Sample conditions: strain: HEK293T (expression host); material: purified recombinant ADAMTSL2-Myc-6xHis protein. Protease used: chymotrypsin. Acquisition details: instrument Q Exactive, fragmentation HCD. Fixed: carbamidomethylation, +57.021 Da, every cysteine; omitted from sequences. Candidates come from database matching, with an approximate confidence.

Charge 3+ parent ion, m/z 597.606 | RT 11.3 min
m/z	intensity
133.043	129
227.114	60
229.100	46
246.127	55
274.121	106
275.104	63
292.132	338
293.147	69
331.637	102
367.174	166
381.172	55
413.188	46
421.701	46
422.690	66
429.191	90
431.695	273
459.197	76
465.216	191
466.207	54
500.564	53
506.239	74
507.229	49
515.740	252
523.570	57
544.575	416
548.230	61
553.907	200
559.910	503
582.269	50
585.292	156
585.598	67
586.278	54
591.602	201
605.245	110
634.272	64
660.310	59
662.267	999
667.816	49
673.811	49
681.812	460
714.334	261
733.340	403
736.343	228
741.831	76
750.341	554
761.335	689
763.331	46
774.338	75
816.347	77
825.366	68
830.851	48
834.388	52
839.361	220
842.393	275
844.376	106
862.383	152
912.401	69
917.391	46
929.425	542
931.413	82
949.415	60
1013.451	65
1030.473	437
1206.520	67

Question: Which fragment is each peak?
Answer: 133.04: C(cam) immonium; 227.11: b2-NH3; 274.12: y2-H2O; 292.13: y2; 293.15: y4^2; 331.64: b7^2; 381.17: b8^2; 413.19: y6-NH3^2; 421.70: y6^2; 422.69: b9-H2O^2; 429.19: y3; 431.70: b9^2; 465.22: y7^2; 466.21: b10-H2O^2; 507.23: y8-NH3^2; 515.74: y8^2; 548.23: b5; 585.29: y4; 591.60: parent-H2O^3; 605.25: b6; 634.27: a7; 662.27: b7; 681.81: b13^2; 714.33: y5; 733.34: a8; 741.83: b14-NH3^2; 750.34: b14^2; 761.34: b8; 774.34: y14^2; 825.37: y6-NH3; 834.39: a9; 842.39: y6; 844.38: b9-H2O; 862.38: b9; 912.40: y7-NH3; 929.43: y7; 949.42: b10; 1013.45: y8-NH3; 1030.47: y8; 1206.52: b12

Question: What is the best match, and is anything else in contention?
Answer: SRSCGGGVTSQERHCL (confidence 99%)

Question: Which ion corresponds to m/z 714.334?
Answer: The signal at m/z 714.334 corresponds to y5, namely the last 5 residues (ERHCL), charge 1+.

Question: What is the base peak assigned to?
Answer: The signal at m/z 662.267 corresponds to b7, namely the first 7 residues (SRSCGGG), charge 1+.

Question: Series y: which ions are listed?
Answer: y2, y3, y4, y5, y6, y7, y8 and y14.

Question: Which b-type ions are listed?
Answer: b5, b6, b7, b8, b9, b10, b12, b13 and b14.